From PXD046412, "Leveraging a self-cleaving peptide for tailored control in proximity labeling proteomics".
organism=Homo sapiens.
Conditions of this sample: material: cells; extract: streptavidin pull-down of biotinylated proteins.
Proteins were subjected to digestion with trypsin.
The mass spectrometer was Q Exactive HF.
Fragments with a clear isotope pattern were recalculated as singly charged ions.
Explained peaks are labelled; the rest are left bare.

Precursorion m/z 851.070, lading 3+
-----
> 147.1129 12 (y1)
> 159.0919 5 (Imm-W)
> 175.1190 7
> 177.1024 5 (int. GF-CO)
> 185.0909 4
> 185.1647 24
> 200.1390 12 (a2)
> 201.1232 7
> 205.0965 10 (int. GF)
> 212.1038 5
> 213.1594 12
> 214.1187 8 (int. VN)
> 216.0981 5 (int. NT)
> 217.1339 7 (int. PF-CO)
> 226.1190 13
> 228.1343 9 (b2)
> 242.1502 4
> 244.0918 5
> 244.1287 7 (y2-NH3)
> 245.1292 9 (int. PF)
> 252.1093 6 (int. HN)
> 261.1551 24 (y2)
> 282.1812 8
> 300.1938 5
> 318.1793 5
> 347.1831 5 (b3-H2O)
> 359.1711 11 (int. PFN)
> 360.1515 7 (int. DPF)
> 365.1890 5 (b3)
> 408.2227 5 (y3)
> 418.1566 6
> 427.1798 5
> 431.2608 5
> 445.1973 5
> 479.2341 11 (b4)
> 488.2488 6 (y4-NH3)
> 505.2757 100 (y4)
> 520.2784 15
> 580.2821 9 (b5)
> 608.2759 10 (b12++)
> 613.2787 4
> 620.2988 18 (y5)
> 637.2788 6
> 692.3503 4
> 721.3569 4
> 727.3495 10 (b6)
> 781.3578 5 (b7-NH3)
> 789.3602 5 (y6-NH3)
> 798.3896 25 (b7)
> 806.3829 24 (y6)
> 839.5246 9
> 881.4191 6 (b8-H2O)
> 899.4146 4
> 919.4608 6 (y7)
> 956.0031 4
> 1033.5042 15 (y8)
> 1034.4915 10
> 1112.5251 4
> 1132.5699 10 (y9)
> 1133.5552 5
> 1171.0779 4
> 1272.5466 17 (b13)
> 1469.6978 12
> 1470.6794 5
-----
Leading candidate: NIHNTFATGGSDGFVNIWDPFNK
Assignment confidence: 0.99
Chemical formula: C116H163N31O35
Calculated mass: 2550.1928 Da
Share of listed intensity explained: 67%
Backbone bonds with an ion: 17 of 22
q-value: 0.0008
Protein's organism: Homo sapiens
Observed mass: 2550.188 Da
Order not fixed by the main ion series: N1-I2, T8-D12